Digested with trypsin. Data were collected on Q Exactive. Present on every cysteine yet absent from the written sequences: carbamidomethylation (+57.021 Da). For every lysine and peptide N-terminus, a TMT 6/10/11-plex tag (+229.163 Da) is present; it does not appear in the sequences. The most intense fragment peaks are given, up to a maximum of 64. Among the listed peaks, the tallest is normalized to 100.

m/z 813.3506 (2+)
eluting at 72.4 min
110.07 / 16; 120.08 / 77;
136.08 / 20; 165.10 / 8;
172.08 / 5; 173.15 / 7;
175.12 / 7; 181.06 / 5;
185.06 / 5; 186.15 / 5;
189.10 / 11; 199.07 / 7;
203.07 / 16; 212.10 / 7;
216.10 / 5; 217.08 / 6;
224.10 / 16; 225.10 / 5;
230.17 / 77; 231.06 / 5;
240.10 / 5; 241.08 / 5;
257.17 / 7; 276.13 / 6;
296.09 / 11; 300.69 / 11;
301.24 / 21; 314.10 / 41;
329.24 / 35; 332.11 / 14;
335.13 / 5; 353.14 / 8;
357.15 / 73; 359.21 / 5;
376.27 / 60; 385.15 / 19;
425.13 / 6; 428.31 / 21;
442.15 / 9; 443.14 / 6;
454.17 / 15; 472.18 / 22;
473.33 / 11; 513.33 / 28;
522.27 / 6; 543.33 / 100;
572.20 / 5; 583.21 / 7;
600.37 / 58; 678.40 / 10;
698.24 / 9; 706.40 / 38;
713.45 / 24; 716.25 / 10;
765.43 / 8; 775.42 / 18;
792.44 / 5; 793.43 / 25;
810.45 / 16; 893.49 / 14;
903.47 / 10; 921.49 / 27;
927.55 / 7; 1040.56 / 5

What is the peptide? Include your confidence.
VVDYSQFQES(ph)D
How sure: 0.99

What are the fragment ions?
543.33 (b3) | 230.17 (whole tag) | 120.08 (imm F) | 706.40 (b4) | 329.24 (b1) | 921.49 (b6) | 793.43 (b5) | 301.24 (a1) | 428.31 (b2) | 136.08 (imm Y) | 775.42 (b5-H2O) | 203.07 (y2-H3PO4) | 332.11 (y3-H3PO4) | 893.49 (a6) | 903.47 (b6-H2O) | 678.40 (a4) | 765.43 (a5)